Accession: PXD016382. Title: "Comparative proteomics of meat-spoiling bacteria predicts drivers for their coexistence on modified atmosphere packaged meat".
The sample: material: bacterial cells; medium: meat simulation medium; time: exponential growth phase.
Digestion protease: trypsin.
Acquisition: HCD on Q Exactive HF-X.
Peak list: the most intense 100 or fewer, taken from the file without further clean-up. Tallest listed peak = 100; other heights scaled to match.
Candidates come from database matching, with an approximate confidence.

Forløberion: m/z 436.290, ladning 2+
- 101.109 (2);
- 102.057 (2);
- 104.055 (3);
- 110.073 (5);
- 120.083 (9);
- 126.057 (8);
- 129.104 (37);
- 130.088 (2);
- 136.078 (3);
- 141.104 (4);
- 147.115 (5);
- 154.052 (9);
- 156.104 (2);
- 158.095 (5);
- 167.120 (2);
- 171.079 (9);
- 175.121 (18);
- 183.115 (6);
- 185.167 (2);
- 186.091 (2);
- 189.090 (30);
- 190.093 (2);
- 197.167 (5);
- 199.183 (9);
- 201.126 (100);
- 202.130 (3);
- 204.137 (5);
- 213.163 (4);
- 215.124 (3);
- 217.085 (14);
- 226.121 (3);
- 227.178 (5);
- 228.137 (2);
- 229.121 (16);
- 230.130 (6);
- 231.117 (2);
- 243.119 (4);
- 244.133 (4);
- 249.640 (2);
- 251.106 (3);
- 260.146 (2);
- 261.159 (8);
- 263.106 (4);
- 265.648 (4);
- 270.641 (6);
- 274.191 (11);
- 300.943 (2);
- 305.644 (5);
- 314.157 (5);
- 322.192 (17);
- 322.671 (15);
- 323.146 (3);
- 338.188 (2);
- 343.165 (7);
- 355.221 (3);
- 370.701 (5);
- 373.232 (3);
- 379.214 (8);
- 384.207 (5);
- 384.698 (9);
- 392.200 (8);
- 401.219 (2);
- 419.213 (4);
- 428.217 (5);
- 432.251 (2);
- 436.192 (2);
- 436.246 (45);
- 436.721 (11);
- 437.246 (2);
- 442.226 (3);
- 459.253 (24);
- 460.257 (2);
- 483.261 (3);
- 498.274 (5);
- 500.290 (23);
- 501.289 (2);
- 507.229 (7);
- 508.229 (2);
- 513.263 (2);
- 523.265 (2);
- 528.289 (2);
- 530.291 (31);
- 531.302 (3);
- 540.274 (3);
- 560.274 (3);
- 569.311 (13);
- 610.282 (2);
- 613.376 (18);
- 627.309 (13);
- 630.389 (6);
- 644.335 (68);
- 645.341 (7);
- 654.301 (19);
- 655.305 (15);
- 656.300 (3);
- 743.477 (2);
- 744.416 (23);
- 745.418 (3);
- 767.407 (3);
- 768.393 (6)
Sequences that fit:
1. KIVVIDGK (prob. 0.90)
Molecular formula: C40H74N10O11 | Matched intensity: 7% | Protein: Cardiolipin synthase (cls, A0AAW9KB43) | Position in protein: 224-231 | Measured neutral mass: 870.565 Da | Stretches of unproven order: I5-D6
Fragment annotation: {"101.109": "a1", "129.104": "y1-H2O", "130.088": "y1-NH3", "147.115": "y1", "204.137": "y2", "432.251": "y4", "630.389": "y6", "743.477": "y7"}